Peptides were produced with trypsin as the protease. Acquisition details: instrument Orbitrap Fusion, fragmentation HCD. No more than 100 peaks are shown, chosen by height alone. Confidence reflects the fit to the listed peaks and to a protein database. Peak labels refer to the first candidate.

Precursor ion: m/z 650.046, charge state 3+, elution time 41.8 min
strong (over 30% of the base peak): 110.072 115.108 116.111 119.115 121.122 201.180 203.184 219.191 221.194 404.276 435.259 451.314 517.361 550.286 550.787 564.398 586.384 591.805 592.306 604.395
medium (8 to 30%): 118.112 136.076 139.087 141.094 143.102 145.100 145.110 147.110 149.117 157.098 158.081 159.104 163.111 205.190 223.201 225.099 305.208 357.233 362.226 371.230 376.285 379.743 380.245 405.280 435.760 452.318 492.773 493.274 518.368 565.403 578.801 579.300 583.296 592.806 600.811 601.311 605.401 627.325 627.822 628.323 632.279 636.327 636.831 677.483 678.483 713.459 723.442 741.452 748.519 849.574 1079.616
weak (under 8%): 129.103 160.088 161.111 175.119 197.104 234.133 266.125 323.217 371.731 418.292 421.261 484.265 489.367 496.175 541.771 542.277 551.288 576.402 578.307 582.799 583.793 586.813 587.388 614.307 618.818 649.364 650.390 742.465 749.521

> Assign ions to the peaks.
y(1) 451.314
y(2) 564.398
y(3) 677.483
y(4) 748.519
y(5) 849.574
y(7) 1079.616
b(1) 404.276
b(2) 517.361
b(3) 604.395
b(4) 741.452
b(4)^2 371.230
b(5)^2 435.259
b(6)^2 492.773
b(7)^2 550.286
b(8)^2 600.811
b(9)^2 636.327
b(3)-18 586.384
b(4)-18 723.442
b(4)-18^2 362.226
b(6)-17^2 484.265
b(7)-17^2 541.771
b(8)-18^2 591.805
b(9)-18^2 627.325
a(1) 376.285
a(2) 489.367
a(3) 576.402
a(4) 713.459
SH-28 internal 197.104
SH internal 225.099
HQ internal 266.125
HQDD internal 496.175
imm H 110.072
tag reporter 115.108
tag reporter 116.111
tag reporter 118.112
tag reporter 119.115
tag reporter 121.122
b(4)^2+i 371.731
b(1)+i 405.280
b(5)^2+i 435.760
y(1)+i 452.318
b(6)^2+i 493.274
b(2)+i 518.368
b(7)-17^2+i 542.277
b(7)^2+i 550.787
b(7)^2+2i 551.288
y(2)+i 565.403
b(3)-18+i 587.388
b(8)-18^2+i 592.306
b(8)-18^2+2i 592.806
b(8)^2+i 601.311
b(3)+i 605.401
b(9)-18^2+i 627.822
b(9)-18^2+2i 628.323
b(9)^2+i 636.831
y(3)+i 678.483
y(4)+i 749.521

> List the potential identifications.
[iTRAQ8plex]-VLSHQDDTALLK[iTRAQ8plex] (confident, 99%)

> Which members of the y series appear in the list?
y1, y2, y3, y4, y5 and y7.

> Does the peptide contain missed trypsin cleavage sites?
There are none.